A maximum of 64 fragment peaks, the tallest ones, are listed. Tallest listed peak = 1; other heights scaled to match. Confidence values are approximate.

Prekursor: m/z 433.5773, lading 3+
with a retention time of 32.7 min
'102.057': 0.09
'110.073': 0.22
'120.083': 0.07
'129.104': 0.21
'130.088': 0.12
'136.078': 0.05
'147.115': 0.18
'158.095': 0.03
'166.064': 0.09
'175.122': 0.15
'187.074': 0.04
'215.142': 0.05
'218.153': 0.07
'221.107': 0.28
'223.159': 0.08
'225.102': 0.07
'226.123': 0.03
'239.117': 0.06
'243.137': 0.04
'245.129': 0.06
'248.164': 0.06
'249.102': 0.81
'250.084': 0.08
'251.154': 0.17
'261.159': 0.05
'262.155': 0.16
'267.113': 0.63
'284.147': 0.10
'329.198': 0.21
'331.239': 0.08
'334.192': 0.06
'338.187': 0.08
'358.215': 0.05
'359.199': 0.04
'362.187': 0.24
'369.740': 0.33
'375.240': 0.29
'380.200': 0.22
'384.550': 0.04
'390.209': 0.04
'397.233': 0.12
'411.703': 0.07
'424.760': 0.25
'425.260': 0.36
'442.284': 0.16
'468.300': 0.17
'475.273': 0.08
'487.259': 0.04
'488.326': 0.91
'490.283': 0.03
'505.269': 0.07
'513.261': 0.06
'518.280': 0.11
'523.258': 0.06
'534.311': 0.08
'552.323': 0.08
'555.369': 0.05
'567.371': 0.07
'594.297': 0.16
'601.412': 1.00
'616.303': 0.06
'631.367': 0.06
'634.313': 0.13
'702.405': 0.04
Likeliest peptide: LSHLTIEEQTK (probable, 90%)
Formula: C56H95N15O20 | Precursor mass error: +17.1 ppm | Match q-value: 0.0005 | Protein match: ADP-dependent (S)-NAD(P)H-hydrate dehydratase (nnrD, A0AAW8RDM8) | Position in protein: 159-169 | Observed mass: 1297.710 Da
Marked peaks:
  102.06 Imm-E
  110.07 Imm-H
  129.10 y1-H2O
  130.09 y1-NH3
  147.12 y1
  248.16 y2
  338.19 b3
  358.22 y3-H2O
  359.20 y3-NH3
  487.26 y4-H2O
  505.27 y4
  534.31 b5-H2O
  552.32 b5
  616.30 y5-H2O
  634.31 y5
Another precursor seems to contribute: EHILLSR [z=2] - y1 175.12, y2 262.16, b2 267.11, y3 375.24, b3 380.20, y4 488.33, y5 601.41

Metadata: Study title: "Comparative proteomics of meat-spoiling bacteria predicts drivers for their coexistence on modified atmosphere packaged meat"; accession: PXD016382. Experimental condition: material: bacterial cells; medium: meat simulation medium; time: exponential growth phase. The peptides come from proteins digested with trypsin. The spectra come from Q Exactive HF-X, and fragmentation was by HCD.